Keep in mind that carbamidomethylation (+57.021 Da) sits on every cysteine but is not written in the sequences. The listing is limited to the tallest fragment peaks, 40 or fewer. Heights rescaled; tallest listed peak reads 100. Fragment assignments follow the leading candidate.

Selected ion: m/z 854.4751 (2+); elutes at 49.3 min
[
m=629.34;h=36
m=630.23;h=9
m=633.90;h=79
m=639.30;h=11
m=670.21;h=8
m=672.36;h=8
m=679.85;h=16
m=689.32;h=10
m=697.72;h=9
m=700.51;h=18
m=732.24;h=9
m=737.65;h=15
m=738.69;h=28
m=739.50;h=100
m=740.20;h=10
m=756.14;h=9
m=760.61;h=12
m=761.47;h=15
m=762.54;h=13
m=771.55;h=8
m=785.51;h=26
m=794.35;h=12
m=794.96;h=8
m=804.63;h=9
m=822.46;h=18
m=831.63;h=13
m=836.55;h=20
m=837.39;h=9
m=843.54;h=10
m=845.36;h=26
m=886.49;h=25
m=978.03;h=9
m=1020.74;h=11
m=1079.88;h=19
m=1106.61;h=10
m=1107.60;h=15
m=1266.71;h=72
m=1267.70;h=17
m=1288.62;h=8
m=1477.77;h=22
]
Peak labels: y6 = 629.34, y7 = 700.51, y9 = 886.49, y13 = 1266.71, y13++ = 633.90, b8 = 822.46, y15-H2O = 1477.77, y15-H2O++ = 739.50, parent-H2O++ = 845.36, y6 iso1 = 630.23, y13 iso1 = 1267.70
Possible peptides:
1) VLTQPPSVSVAPGQTAR | highly likely
Monoisotopic mass: 1706.9315 Da
Cleavages seen: 4 of 16
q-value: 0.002
Measured neutral mass: 1706.936 Da
Termini: one end was not made by the enzyme
Stretches of unproven order: V1-Q4, P5-V8, S9-V10, P12-R17

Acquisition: The sample comes from Homo sapiens. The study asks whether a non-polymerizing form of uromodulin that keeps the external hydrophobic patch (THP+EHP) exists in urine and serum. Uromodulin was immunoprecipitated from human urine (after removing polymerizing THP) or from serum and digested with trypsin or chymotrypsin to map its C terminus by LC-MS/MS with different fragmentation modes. Sample conditions: method: Orbitrap Fusion Lumos, chymotrypsin digest, CID. Protease: chymotrypsin. Note that fragmentation was by CID. MS2 resolution: low (0.5 m/z tolerance).